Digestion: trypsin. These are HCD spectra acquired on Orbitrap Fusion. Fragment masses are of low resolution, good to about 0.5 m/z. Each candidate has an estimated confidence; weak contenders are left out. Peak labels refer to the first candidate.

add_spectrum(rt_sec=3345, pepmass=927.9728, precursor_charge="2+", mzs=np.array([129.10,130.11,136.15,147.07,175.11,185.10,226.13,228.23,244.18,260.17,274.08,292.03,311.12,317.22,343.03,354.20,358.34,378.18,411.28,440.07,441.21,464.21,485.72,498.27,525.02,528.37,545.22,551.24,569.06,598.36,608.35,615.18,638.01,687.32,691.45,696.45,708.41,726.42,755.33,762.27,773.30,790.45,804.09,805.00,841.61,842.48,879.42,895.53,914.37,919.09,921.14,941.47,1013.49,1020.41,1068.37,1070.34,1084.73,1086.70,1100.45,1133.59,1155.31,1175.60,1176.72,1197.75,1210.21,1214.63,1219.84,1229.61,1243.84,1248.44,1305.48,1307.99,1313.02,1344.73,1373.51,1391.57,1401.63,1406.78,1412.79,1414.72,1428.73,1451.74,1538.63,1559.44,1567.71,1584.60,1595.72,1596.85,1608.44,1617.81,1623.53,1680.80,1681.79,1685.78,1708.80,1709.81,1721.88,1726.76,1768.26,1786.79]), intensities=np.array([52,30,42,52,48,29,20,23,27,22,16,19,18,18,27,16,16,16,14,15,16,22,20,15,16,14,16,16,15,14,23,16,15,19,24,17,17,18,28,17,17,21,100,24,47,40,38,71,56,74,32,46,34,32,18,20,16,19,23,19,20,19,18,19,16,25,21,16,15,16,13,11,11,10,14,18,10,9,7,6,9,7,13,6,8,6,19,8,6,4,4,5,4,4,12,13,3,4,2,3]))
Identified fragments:
y1-H2O: 129.10
y1: 147.07
y2: 260.17
b3-NH3: 311.12
y3: 317.22
b4: 441.21
y4: 464.21
y5: 551.24
y6: 608.35
b14++: 696.45
y7: 755.33
b9: 914.37
parent-H2O++: 919.09
y9: 941.47
b10: 1013.49
b11: 1100.45
y12: 1214.63
b12-H2O: 1229.61
b14: 1391.57
y14: 1414.72
b15: 1538.63
b16: 1595.72
b16 isotope: 1596.85
a17: 1680.80
b17: 1708.80
b17 isotope: 1709.81
Hits:
  NRGLAQ(deam)GTDVSFGSFGLK: 95%
Mods: deamidation on Q6 | Monoisotopic mass: 1853.9272 Da | Intensity explained: 32% | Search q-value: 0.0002